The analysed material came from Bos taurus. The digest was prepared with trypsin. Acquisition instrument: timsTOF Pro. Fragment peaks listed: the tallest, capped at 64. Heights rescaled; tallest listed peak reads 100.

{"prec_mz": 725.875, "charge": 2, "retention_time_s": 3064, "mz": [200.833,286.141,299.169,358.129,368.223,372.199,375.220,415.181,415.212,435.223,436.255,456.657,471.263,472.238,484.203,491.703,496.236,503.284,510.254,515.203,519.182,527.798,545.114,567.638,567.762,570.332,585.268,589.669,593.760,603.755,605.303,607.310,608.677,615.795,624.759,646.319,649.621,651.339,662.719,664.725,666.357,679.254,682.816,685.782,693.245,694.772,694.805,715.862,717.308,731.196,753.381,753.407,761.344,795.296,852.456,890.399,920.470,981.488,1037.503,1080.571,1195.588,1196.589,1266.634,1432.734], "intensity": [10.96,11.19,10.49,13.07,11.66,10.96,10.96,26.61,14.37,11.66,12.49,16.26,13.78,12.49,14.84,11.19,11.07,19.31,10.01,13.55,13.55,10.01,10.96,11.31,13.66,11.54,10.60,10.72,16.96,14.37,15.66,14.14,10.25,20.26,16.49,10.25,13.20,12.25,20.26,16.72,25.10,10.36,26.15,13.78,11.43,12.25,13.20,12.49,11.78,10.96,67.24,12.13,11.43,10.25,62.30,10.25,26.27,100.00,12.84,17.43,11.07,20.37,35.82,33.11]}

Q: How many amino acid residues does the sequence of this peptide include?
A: 13 residues long.

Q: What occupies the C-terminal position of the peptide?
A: R, arginine.

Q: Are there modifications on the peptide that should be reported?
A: No, none to report.

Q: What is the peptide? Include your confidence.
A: ALADVEVSYTVQR [confident, 99%]

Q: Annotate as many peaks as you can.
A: 981.488 -> y8 | 753.381 -> y6 | 852.456 -> y7 | 1266.634 -> y11 | 415.181 -> internal ADVE | 666.357 -> y5 | 503.284 -> y4 | 1080.571 -> y9 | 286.141 -> internal ADV | 1195.588 -> y10